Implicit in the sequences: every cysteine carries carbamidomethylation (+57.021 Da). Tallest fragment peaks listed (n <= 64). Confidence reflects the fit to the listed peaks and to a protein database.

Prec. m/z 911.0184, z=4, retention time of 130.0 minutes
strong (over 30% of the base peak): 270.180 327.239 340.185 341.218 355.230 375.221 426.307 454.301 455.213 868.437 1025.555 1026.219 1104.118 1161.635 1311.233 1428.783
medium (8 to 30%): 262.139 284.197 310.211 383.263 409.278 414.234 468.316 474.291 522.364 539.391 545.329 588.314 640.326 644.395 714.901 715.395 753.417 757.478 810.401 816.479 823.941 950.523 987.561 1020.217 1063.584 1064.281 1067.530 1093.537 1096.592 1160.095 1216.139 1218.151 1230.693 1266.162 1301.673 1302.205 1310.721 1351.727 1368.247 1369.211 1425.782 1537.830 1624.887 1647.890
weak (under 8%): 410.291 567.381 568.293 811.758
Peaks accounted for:
ion	m/z
y2	262.139
int. GLV	270.180
int. IGL	284.197
int. VIP	310.211
a4	327.239
int. IPE	340.185
b4	355.230
y3	375.221
int. IGLV	383.263
int. LN(+0.98)GK	414.234
a5	426.307
b5	454.301
int. PELN(+0.98)	455.213
y4	474.291
a6	539.391
y5	545.329
b6	567.381
int. PELN(+0.98)GK	640.326
y6	644.395
y14^2+	714.901
y7	757.478
b19-H2O^2+	950.523
y9	987.561
y30^3+	1025.555
y22^2+	1104.118
y23^2+	1161.635
y12	1230.693
y26-NH3^2+	1302.205
y26^2+	1310.721
y26^2+ 13C	1311.233
y27^2+	1368.247
y14	1428.783
y30^2+	1537.830
y16	1624.887
Interpretation: AIGLVIPELN(+0.98)GKLDGAAQRVPVPTGSVTELVAVLDK
P(correct): 0.40
Competing matches: nothing close

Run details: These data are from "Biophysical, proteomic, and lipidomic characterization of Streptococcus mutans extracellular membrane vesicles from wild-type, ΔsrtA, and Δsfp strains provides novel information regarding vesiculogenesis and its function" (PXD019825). The specimen is from Streptococcus mutans serotype C. The sample: material: cytoplasmic membrane; medium: Terleckyj defined medium; genotype: sfp deletion. Proteolytic enzyme: trypsin. Note that the instrument was Q Exactive HF.